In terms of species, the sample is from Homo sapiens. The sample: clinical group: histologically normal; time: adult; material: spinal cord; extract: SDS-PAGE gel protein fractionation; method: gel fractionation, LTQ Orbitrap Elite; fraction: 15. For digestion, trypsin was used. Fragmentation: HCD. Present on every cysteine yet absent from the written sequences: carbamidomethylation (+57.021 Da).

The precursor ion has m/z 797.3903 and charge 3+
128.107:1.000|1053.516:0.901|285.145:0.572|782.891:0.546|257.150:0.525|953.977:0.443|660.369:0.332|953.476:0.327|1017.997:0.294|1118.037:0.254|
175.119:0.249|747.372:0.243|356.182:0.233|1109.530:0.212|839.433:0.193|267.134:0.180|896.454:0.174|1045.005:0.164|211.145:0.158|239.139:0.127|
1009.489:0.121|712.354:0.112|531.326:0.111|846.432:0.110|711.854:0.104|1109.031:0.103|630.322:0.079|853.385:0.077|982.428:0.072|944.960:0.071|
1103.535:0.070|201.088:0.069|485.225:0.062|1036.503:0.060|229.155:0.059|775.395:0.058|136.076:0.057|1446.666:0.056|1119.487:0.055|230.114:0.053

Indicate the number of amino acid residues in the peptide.
21 residues in total.

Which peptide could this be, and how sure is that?
[Acetyl]-LEAENNLAAYRQEADEATLAR (very high, 99%)

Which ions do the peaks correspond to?
a1+ (128.107), y19++ (1053.516), b2+ (285.145), y14++ (782.891), a2+ (257.150), y17++ isotope (953.977), y6+ (660.369), y17++ (953.476), y18++ (1017.997), y20++ (1118.037), y1+ (175.119), y13++ (747.372), b3+ (356.182), y20-NH3++ (1109.530), y15++ (839.433), b2-H2O+ (267.134), y16++ (896.454), y19-NH3++ (1045.005), y18-NH3++ (1009.489), y12++ isotope (712.354), y5+ (531.326), y8+ (846.432), y12++ (711.854), y20-H2O++ (1109.031), y11++ (630.322), y17-NH3++ (944.960), y10+ (1103.535), internal-EA (201.088), b4+ (485.225), y7+ (775.395), Imm-Y (136.076)